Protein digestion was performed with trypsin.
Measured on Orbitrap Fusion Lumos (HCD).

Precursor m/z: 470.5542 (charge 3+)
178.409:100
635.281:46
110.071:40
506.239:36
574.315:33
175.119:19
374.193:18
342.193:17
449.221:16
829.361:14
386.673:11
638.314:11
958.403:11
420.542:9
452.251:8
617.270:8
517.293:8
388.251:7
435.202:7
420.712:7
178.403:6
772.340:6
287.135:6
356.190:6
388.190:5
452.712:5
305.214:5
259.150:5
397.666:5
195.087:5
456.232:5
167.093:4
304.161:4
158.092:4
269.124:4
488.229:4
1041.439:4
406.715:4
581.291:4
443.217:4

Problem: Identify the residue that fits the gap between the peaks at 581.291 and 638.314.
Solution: The spacing of 57.023 matches glycine (G), whose residue mass is 57.021.

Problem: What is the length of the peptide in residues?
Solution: Length: 9 residues.

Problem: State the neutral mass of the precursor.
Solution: Subtract 1.00728 from the m/z and multiply the result by 3: 1408.641 Da.

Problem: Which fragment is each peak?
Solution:
  175.119 y1
  304.161 y2
  435.202 y3
  506.239 y4
  635.281 y5
  772.340 y6
  386.673 y6 2+
  829.361 y7
  958.403 y8
  452.251 b1
  581.291 b2
  638.314 b3
  388.190 b4 2+
  452.712 b5 2+
  488.229 b6 2+
  158.092 y1-NH3
  287.135 y2-NH3
  617.270 y5-H2O
  517.293 b2-CH4SO
  574.315 b3-CH4SO
  449.221 parent-CH4SO 3+
  167.093 internal GH-CO
  195.087 internal GH
  110.071 H immonium
  305.214 intact tag

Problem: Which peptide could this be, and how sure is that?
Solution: [TMTpro]-M[Oxidation]EGHEAMER [very high]

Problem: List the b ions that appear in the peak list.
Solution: b1, b2, b3, b4, b5 and b6.

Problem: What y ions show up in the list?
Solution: y1, y2, y3, y4, y5, y6, y7 and y8.

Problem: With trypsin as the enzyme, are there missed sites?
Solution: No missed sites.

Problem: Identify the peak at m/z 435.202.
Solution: Identity of m/z 435.202: y3 - the last 3 residues (MER), charge 1+.